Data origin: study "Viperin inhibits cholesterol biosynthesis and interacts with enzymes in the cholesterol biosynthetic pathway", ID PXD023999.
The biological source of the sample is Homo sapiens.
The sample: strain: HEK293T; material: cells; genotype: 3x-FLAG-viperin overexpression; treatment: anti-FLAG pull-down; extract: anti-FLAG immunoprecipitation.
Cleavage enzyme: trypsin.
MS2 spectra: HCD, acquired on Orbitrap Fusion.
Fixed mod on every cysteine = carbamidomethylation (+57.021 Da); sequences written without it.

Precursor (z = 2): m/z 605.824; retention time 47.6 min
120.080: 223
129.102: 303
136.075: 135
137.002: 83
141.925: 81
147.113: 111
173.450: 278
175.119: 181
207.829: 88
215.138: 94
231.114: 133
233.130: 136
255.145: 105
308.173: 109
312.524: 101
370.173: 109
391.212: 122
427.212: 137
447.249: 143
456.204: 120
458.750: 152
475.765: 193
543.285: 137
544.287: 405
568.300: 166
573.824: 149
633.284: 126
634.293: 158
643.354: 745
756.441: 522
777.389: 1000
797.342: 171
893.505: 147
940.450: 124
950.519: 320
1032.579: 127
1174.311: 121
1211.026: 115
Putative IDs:
#1 M[+15.9949]LGHLVSNAPR (0.99)
Mods: oxidation on M1; Calculated mass: 1209.6288 Da; Bond coverage: 6 of 10; Taxon: Homo sapiens; Neutral mass: 1209.633 Da; Residues the ladder does not order: M1-L2, S7-P10
Fragment ions: y1+ 175.119 | a2+ 233.130 | y2-NH3+ 255.145 | internal LGH 308.173 | internal SNAP 370.173 | b4-CH4SO+ 391.212 | y8++ 447.249 | y9++ 475.765 | y5+ 544.287 | b5+ 568.300 | prec-CH4SO++ 573.824 | y6+ 643.354 | y7+ 756.441 | y8+ 893.505 | y9+ 950.519